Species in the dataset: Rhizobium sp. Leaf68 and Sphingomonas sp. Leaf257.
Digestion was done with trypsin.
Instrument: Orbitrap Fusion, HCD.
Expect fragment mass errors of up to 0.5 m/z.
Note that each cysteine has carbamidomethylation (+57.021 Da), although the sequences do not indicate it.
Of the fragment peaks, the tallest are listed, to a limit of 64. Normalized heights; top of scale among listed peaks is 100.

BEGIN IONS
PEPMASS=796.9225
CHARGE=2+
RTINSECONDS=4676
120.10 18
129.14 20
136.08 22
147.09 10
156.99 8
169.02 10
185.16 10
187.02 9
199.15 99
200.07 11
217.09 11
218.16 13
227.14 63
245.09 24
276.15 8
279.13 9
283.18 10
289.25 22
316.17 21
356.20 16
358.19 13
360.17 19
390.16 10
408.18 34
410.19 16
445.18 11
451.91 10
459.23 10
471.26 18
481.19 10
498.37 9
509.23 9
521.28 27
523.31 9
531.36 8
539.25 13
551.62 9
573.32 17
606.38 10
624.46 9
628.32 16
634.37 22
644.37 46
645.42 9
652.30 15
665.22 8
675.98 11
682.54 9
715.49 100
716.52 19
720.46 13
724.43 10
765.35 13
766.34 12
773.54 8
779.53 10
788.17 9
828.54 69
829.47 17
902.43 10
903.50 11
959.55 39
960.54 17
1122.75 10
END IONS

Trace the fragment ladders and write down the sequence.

With a charge of 2+, the precursor at m/z 796.9225 amounts to 1591.830 Da as a neutral molecule.

y ladder as read from the C-terminus, with water plus a proton (19.018) as the base:
y1 147.09: +128.07 = K/Q
y2 218.16: +71.07 = A
y3 289.25: +71.09 = A
y4 360.17: +70.92 = A
y5 459.23: +99.06 = V
y6 573.32: +114.09 = N
y7 644.37: +71.05 = A
y8 715.49: +71.12 = A
y9 828.54: +113.05 = L/I
y10 959.55: +131.01 = M
y11 1122.75: +163.20 = Y
Mass difference, last y ion to MH+: 470.09 = an unassigned stretch

b series read N-terminus first; origin at a proton (1.007):
b2 227.14: +226.13 = a gap that may be E + P, or L/I + L/I (this step gives no order)
b3 356.20: +129.06 = E
b4 471.26: +115.06 = D
b5 634.37: +163.11 = Y
b6 765.35: +130.98 = M

The steps fix <gap 226.13>EDYMLAANVAAA(K/Q), where a mass stands for residues that they leave open. Read L as L or I.

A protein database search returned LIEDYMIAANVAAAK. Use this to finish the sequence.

226.13 Da is LI, whose residues add up to 226.168.
The peptide's calculated mass is 1591.828 Da.

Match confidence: near certain
Fragment assignments:
147.09  y1
218.16  y2
289.25  y3
360.17  y4
459.23  y5
573.32  y6
644.37  y7
715.49  y8
358.19  y8(2+)
828.54  y9
959.55  y10
1122.75  y11
227.14  b2
356.20  b3
471.26  b4
634.37  b5
765.35  b6
129.14  y1-H2O
199.15  a2
606.38  a5
788.17  p-H2O(2+)
136.08  Y immonium
645.42  y7 13C
716.52  y8 13C
829.47  y9 13C
960.54  y10 13C